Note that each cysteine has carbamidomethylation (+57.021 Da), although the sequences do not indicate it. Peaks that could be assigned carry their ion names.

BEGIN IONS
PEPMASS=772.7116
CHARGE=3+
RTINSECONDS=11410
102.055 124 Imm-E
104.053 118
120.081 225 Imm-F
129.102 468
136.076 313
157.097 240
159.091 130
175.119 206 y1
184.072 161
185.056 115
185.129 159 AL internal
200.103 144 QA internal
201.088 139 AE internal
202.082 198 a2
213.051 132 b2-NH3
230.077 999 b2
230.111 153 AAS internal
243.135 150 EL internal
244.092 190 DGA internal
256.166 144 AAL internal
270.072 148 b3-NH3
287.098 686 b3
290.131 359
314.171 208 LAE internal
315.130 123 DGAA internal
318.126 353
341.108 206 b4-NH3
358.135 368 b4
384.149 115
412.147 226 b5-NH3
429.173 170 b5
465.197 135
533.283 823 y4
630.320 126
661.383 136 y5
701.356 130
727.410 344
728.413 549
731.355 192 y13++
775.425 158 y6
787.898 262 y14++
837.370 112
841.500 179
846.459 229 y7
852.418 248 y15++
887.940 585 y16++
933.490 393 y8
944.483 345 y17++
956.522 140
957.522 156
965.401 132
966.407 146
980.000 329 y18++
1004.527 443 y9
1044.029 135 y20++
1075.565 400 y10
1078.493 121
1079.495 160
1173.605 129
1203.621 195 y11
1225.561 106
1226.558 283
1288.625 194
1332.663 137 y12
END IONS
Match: NDGAALAELEEQAASANKPNFR
Posterior probability: 99%
Alternatives: none
Modifications: none
Monoisotopic mass: 2315.1142 Da
Intensity explained: 65%
Source protein: A-kinase anchor protein 4 (AKAP4, Q5JQC9)
Location: 716-737
Taxon: Homo sapiens
Precursor neutral mass: 2315.113 Da

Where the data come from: The biological material was derived from Homo sapiens. Conditions of this sample: material: ejaculated spermatozoa. The fragmentation method was HCD.